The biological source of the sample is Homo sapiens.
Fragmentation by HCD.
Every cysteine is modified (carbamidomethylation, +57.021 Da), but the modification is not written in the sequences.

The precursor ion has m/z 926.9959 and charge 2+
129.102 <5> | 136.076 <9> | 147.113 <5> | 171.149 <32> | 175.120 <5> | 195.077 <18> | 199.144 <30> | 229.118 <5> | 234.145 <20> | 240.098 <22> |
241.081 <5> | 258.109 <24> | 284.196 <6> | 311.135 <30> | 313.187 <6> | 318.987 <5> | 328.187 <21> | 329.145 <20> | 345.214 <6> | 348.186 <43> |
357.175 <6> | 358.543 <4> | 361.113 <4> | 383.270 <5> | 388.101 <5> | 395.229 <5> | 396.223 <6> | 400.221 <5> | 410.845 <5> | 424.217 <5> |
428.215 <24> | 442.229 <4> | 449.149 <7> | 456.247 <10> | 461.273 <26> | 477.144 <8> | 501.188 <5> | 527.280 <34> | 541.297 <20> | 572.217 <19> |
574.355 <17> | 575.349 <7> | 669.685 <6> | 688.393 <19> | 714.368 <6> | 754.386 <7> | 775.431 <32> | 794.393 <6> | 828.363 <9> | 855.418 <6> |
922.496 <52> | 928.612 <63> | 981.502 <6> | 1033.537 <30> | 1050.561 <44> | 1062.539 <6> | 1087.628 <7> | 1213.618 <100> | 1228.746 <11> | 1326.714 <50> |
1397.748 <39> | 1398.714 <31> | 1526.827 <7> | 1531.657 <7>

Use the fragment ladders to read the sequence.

The precursor appears at m/z 926.9959 with charge 2+; its neutral mass is 1851.977 Da.

From the C-terminus, the y series, with water plus one proton (19.018) as its origin:
y1 147.113: +128.095 = K
y2 234.145: +87.032 = S
y3 348.186: +114.041 = N
y4 461.273: +113.087 = L/I
y5 574.355: +113.082 = L/I
y6 688.393: +114.038 = N
y7 775.431: +87.038 = S
y8 922.496: +147.065 = F
y9 1050.561: +128.065 = Q
y10 1213.618: +163.057 = Y
y11 1326.714: +113.096 = L/I
y12 1397.748: +71.034 = A
Delta mass, final y ion to intact peptide (MH+): 455.24 = residues left unassigned

Reading from the N-terminal end, the b series starts at a proton (1.007):
b2 199.144: +198.137 = a mass that would fit V + V
b3 328.187: +129.043 = E
b4 456.247: +128.060 = Q
b5 527.280: +71.033 = A

What the steps support is [198.137]EQALYQFSNLLNSK; they leave the rest open. Read L as L or I.

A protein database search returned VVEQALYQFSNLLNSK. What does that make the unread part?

VV accounts for the 198.137 gap (calc. 198.137).
Total: 1851.973 Da calculated, 1851.977 Da from the precursor.

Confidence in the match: 99%
Annotation: 129.102 (y1-H2O), 136.076 (imm Y), 147.113 (y1), 171.149 (a2), 199.144 (b2), 229.118 (internal VE), 234.145 (y2), 240.098 (internal EQ-H2O), 258.109 (internal EQ), 311.135 (internal EQA-H2O), 313.187 (internal QAL), 328.187 (b3), 329.145 (internal EQA), 348.186 (y3), 357.175 (internal VEQ), 428.215 (internal VEQA), 442.229 (internal EQAL), 456.247 (b4), 461.273 (y4), 527.280 (b5), 574.355 (y5), 688.393 (y6), 754.386 (y13-H2O 2+), 775.431 (y7), 922.496 (y8), 1033.537 (y9-NH3), 1050.561 (y9), 1213.618 (y10), 1326.714 (y11), 1397.748 (y12)